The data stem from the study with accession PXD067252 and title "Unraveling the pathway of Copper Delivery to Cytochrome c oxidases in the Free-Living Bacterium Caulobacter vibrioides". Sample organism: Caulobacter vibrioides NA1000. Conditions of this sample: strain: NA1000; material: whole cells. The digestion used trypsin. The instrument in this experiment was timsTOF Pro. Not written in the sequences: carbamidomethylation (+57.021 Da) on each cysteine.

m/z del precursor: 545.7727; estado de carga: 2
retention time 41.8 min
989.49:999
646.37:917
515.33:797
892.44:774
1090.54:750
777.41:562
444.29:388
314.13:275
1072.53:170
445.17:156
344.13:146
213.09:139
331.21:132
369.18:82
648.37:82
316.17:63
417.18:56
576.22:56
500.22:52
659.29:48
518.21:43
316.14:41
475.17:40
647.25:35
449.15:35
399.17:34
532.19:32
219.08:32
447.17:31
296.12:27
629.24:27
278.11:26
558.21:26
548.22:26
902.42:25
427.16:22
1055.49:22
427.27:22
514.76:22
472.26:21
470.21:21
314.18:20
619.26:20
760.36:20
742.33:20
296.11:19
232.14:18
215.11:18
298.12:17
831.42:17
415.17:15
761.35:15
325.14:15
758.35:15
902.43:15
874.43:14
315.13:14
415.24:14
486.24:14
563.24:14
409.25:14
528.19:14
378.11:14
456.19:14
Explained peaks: y2 at 232.14, y3 at 331.21, y4 at 444.29, y5 at 515.33, y6 at 646.37, y7 at 777.41, y8 at 892.44, y9 at 989.49, b3 at 314.13, b4 at 445.17, b5 at 576.22, b6 at 647.25, y2-NH3 at 215.11, y3-NH3 at 314.18, y4-NH3 at 427.27, y8-H2O at 874.43, y9-H2O++ at 486.24, b3-H2O at 296.12, b4-H2O at 427.16, b5-H2O at 558.21, b6-H2O at 629.24, b7-H2O at 742.33, a4 at 417.18, a6 at 619.26, precursor at 1090.54, int. PD at 213.09, int. MAL at 316.17, int. PDM at 344.13, int. MALV at 415.24, int. DMMA at 449.15, int. PDMM at 475.17, int. PDMMAL at 659.29
Putative peptide: TPDMMALVGR
Estimated probability: 99%
Modified residues: none; Formula: C45H79N13O14S2; Monoisotopic mass: 1089.5311 Da; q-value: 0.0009; Protein: Large ribosomal subunit protein uL1 (rplA, B8H0P3); Location: 115-124; Observed mass: 1089.531 Da; Cleavage: one end was not made by the enzyme